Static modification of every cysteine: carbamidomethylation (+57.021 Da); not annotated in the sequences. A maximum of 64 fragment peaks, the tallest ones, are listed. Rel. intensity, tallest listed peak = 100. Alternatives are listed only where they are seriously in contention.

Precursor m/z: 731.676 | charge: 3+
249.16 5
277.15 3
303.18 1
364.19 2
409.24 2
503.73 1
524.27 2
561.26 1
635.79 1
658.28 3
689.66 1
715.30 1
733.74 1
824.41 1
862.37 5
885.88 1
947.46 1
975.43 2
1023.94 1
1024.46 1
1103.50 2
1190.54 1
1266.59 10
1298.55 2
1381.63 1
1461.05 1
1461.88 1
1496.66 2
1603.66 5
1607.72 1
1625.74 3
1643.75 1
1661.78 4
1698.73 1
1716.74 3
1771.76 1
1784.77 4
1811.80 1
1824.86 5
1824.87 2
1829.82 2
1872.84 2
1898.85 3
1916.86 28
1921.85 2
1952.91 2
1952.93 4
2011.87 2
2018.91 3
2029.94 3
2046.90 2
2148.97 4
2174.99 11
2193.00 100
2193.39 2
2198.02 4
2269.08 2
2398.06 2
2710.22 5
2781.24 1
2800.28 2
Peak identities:
2193.00  p
1916.86  y16
249.16  a2
1603.66  y13
1784.77  b15
1716.74  y14
1898.85  y16-H2O
2018.91  a17
277.15  b2
2029.94  y17
1829.82  y15
2046.90  b17
524.27  y4
364.19  b3
1298.55  b10
409.24  y3
1698.73  y14-H2O
1811.80  y15-H2O
824.41  y7
1023.94  b17++
Potential peptides:
1) YISLIYTNYEAGKDDYVK and a potassium ion in place of a proton (+37.956 Da), position not fixed by the fragments	strong, 90%
Protein match: Glutathione S-transferase P (GSTP1, P09211); Residues: 104-121; Taxon: Homo sapiens; Neutral mass: 2192.006 Da

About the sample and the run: Sample source (organism): Homo sapiens. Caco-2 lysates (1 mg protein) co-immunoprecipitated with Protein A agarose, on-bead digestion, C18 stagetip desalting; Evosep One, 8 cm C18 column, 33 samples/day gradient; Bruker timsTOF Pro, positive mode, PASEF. Experimental condition: strain: Caco-2; material: cells. The digesting enzyme was trypsin. Fragments with a clear isotope pattern were recalculated as singly charged ions.